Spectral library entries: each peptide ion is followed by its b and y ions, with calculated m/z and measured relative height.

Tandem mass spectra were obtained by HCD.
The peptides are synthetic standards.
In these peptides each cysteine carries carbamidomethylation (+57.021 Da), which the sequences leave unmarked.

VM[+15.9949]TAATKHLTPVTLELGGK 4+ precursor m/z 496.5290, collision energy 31
```text
pk 147.113 0.192 y1
pk 187.624 0.042 y4(2+)
pk 204.134 0.201 y2
pk 247.111 0.348 b2
pk 261.156 0.668 y3
pk 308.687 0.106 y6(2+)
pk 348.159 0.112 b3
pk 357.527 0.091 b10(3+)
pk 359.211 0.058 y7(2+)
pk 374.240 0.798 y4
pk 389.878 0.301 b11(3+)
pk 419.196 0.061 b4
pk 422.247 0.026 y12(3+)
pk 422.901 0.058 b12(3+)
pk 428.721 0.064 b8(2+)
pk 456.583 0.077 b13(3+)
pk 457.271 0.239 y9(2+)
pk 485.263 0.424 b9(2+)
pk 490.233 0.094 b5
pk 503.282 1.000 y5
pk 535.787 0.337 b10(2+)
pk 584.313 0.110 b11(2+)
pk 591.281 0.037 b6
pk 616.366 0.664 y6
pk 633.847 0.265 b12(2+)
pk 684.371 0.209 b13(2+)
pk 717.414 0.920 y7
pk 740.913 0.072 b14(2+)
pk 805.435 0.088 b15(2+)
pk 816.483 0.066 y8
pk 913.535 0.086 y9
pk 1070.566 0.110 b10
```

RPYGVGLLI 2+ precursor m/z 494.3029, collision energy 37
```text
pk 132.102 0.362 y1
pk 245.186 0.252 y2
pk 254.161 0.033 b2
pk 287.161 0.006 b5(2+)
pk 315.672 0.038 b6(2+)
pk 372.214 0.035 b7(2+)
pk 417.224 0.019 b3
pk 474.246 0.083 b4
pk 573.314 0.043 b5
pk 630.336 0.935 b6
pk 743.420 1.000 b7
pk 856.504 0.191 b8
```

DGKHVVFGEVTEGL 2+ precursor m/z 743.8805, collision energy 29
```text
pk 132.102 0.491 y1
pk 189.123 0.533 y2
pk 301.151 0.073 b3
pk 318.166 0.334 y3
pk 419.214 0.513 y4
pk 438.210 0.144 b4
pk 485.243 0.549 b9(2+)
pk 518.282 0.141 y5
pk 534.777 0.536 b10(2+)
pk 537.278 0.727 b5
pk 585.301 0.527 b11(2+)
pk 636.346 1.000 b6
pk 649.822 0.589 b12(2+)
pk 678.333 0.450 b13(2+)
pk 686.367 0.122 y13(2+)
pk 704.346 0.066 y7
pk 783.415 0.624 b7
pk 840.436 0.142 b8
pk 851.415 0.194 y8
pk 950.483 0.050 y9
pk 969.479 0.878 b9
pk 1068.547 0.891 b10
pk 1169.595 0.342 b11
pk 1298.638 0.081 b12
pk 1355.659 0.055 b13
```